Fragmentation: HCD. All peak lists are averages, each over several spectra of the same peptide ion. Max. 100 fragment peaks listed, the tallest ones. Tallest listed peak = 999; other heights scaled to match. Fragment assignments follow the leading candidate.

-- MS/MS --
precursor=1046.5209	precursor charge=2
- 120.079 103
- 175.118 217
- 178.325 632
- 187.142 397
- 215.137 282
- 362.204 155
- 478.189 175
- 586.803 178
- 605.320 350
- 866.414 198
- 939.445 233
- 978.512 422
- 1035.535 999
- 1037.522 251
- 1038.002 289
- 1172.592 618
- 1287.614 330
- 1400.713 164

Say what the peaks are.
175.118 [y1 +R]; 605.320 [y5]; 978.512 [y8 +PYI]; 1035.535 [y9 +G]; 1172.592 [y10 +H]; 586.803 [y10++]; 1287.614 [y11 +D]; 1400.713 [y12 +L]; 939.445 [y16++]; 215.137 [b2 +TL]; 362.204 [b3 +F]; 187.142 [a2]; 1038.002 [parent-NH3++]; 478.189 [internal FTND]; 120.079 [imm F]

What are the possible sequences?
TLFTNDLDHGPYISETLR (confidence 99%)

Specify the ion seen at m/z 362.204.
The peak at m/z 362.204 belongs to b3, i.e. the first 3 residues (TLF), charge 1+.

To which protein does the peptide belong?
DNA-directed RNA polymerase subunit beta (rpoB, P0A8V2), residues 335 to 352.

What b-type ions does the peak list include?
b2 and b3.